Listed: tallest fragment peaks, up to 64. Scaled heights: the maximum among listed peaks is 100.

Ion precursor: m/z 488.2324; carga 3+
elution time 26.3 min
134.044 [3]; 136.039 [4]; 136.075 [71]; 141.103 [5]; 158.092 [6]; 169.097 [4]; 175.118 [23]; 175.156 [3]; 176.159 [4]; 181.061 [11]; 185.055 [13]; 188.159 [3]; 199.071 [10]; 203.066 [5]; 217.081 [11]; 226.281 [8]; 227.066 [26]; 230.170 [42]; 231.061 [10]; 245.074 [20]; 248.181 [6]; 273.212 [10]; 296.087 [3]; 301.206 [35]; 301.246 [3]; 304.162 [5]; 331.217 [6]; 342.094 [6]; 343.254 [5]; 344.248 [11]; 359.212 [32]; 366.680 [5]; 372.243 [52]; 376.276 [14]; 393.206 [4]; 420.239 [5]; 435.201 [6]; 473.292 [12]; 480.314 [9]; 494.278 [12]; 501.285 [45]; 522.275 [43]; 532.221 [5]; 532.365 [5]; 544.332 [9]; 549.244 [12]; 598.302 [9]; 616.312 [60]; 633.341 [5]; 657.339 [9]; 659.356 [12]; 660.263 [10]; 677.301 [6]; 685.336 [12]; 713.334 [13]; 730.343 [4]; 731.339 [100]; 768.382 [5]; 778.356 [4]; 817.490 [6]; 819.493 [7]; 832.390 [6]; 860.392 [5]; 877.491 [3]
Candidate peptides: {"[TMT6plex]-EYYTQNMER": "high"}
Elemental formula: C60[13C]4H96N15[15N]O21S
Error: -0.5 ppm
Bonds covered: 8 of 8
Species: Homo sapiens
Neutral mass: 1461.675 Da
Stretches of unproven order: none
Interpreted peaks: imm(Y) = 136.075; y1-NH3 = 158.092; y1 = 175.118; cleaved tag = 230.170; y2 = 304.162; a1 = 331.217; b1 = 359.212; y3 = 435.201; a2 = 494.278; b2 = 522.275; y4-NH3 = 532.221; y4 = 549.244; a3 = 657.339; y5 = 677.301; b3 = 685.336; b4-H2O = 768.382; y6 = 778.356

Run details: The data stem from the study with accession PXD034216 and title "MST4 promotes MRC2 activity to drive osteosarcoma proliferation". Source species: Homo sapiens. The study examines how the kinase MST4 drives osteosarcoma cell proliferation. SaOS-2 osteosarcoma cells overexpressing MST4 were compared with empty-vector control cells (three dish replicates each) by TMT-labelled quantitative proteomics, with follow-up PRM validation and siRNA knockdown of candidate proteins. Experimental condition: strain: SaOS-2; material: osteosarcoma cells; tmt mix: MST4 overexpression and empty vector control, three replicates each. The proteins had been digested by trypsin. Tandem mass spectra were obtained on Orbitrap Fusion by means of HCD fragmentation.